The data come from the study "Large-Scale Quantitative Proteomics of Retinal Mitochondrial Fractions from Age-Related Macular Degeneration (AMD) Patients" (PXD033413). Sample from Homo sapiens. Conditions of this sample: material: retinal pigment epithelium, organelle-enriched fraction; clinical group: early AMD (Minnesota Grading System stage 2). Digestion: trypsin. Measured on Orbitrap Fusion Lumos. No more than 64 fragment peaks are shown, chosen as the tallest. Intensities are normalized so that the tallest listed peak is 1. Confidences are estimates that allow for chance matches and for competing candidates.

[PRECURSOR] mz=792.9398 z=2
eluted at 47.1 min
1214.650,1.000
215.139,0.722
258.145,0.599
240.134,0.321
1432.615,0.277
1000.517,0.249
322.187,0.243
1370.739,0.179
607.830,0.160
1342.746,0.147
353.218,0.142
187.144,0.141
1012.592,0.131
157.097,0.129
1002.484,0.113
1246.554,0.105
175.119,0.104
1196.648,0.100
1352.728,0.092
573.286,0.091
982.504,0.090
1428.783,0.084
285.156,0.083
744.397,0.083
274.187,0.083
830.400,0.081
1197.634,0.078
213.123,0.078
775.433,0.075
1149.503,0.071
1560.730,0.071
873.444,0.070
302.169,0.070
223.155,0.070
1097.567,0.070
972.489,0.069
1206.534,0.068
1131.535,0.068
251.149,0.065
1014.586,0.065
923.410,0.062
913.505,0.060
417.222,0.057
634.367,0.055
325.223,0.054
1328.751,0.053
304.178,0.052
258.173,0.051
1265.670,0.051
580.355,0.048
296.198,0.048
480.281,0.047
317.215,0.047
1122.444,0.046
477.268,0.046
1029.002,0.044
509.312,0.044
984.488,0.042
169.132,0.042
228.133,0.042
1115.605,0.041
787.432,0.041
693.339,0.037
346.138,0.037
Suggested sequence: GVTIPYRPKPSSSPV
Assignment confidence: 99%
Other possibilities: n/a
Elemental formula: C72H117N19O21 | Calculated monoisotopic mass: 1583.8671 Da | Error: -1.3 ppm | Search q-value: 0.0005 | Observed mass: 1583.865 Da | Residues whose order the peaks leave open: G1-V2, P5-K9, P10-S12, P14-V15
Assignments: 157.097 b2, 215.139 y2, 240.134 b3-H2O, 258.145 b3, 302.169 y3, 353.218 b4-H2O, 417.222 internal PYR, 573.286 y6, 607.830 y11^2+, 1012.592 b9, 1196.648 y11-H2O, 1197.634 y11-NH3, 1214.650 y11, 1342.746 a13, 1352.728 b13-H2O, 1370.739 b13, 1428.783 y13